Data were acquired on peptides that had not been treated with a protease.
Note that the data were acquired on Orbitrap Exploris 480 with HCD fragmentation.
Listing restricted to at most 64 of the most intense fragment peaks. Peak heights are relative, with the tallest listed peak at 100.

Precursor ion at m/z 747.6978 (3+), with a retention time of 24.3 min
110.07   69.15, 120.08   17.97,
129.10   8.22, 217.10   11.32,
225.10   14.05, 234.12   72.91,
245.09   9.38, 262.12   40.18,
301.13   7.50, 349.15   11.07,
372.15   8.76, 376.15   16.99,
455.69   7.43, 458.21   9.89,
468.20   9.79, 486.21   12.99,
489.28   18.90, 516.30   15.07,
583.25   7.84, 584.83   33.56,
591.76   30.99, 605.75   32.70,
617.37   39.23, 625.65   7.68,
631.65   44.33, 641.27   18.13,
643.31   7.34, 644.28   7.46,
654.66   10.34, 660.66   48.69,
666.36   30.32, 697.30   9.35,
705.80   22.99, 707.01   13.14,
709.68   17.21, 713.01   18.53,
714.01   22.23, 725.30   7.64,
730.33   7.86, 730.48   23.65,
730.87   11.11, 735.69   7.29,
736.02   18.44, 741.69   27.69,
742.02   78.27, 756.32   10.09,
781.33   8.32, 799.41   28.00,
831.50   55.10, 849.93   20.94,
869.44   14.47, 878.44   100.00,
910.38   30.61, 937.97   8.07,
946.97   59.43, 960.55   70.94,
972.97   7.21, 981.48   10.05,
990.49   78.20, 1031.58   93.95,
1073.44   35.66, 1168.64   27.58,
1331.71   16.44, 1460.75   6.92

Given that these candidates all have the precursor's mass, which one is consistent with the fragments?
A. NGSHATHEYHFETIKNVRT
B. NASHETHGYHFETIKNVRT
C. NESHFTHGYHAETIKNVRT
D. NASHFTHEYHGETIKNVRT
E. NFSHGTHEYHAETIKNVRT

Option: E; peptide: NFSHGTHEYHAETIKNVRT.

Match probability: 99%
Fragment matches: y(15)++ 878.44; y(9) 1031.58; prec-NH3+++ 742.02; y(17)++ 990.49; a(2) 234.12; y(8) 960.55; imm H 110.07; y(16)++ 946.97; y(7) 831.50; y(17)+++ 660.66; y(16)+++ 631.65; b(2) 262.12; y(5) 617.37; b(9) 1073.44; y(10)++ 584.83; b(10)++ 605.75; b(8) 910.38; y(11)++ 666.36; y(13)++ 799.41; prec-H2O+++ 741.69; y(10) 1168.64; b(12)++ 705.80; y(14)++ 849.93; y(4) 489.28; b(11)++ 641.27; imm F 120.08; y(18)+++ 709.68; y(11) 1331.71; y(9)++ 516.30; y(15)-H2O++ 869.44; internal SH 225.10; b(4) 486.21; y(12)++ 730.87; b(3) 349.15; b(13)++ 756.32; y(17)-H2O++ 981.48; a(4) 458.21; b(4)-H2O 468.20; b(2)-NH3 245.09; b(7) 781.33; y(16)-H2O++ 937.97; internal YH 301.13; b(6) 644.28; b(8)++ 455.69; y(12) 1460.75